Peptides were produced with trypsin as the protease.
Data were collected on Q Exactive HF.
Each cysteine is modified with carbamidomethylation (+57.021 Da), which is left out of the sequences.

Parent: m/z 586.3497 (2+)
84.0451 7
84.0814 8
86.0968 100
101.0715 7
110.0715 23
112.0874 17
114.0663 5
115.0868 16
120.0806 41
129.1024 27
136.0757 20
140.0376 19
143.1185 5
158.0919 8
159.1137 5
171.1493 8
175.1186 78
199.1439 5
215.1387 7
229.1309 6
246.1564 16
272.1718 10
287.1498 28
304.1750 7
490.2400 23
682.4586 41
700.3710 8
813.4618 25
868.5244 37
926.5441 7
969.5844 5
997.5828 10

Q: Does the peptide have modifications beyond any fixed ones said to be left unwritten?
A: None to report.

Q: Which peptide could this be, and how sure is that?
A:
* FRGEPLLIAR (confident)

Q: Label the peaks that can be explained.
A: imm(E-H2O) (84.0451) | imm(L/I) (86.0968) | imm(R-NH3) (112.0874) | imm(F) (120.0806) | y1-NH3 (158.0919) | y1 (175.1186) | y2-NH3 (229.1309) | y2 (246.1564) | b2-NH3 (287.1498) | b2 (304.1750) | b4 (490.2400) | y6 (682.4586) | b6 (700.3710) | b7 (813.4618) | y8 (868.5244) | b8 (926.5441) | a9 (969.5844) | b9 (997.5828)